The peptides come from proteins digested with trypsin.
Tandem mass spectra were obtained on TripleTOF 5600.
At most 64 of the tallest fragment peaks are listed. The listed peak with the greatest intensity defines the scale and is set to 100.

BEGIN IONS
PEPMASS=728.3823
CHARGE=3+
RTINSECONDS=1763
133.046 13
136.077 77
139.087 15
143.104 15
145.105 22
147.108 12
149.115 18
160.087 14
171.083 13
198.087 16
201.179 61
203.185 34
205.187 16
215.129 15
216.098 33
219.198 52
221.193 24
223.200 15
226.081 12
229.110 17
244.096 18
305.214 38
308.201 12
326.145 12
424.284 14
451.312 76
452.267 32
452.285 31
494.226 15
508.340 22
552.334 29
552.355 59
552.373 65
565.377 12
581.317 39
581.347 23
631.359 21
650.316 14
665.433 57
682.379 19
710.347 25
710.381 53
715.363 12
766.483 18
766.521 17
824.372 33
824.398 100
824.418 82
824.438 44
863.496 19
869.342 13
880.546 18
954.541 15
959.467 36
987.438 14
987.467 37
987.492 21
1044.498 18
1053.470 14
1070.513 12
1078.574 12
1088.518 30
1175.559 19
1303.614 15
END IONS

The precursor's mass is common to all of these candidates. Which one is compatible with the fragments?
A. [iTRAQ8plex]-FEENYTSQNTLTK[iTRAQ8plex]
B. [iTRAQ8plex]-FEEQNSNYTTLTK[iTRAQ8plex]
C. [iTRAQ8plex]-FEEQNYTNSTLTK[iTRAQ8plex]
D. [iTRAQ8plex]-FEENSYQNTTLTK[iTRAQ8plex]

A, that is, [iTRAQ8plex]-FEENYTSQNTLTK[iTRAQ8plex]. Matched fragment ions of the b and y series: 11 for A, 5 for B, 5 for C and 6 for D.

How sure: near certain, 99%
Ion assignments: y1 (451.312); y2 (552.373); y4 (766.483); y5 (880.546); b1 (452.285); b2 (581.317); b4 (824.418); b5 (987.467); b6 (1088.518); b7 (1175.559); b8 (1303.614); b6-H2O (1070.513); a1 (424.284); a3 (682.379); immonium Y (136.077); whole tag (305.214)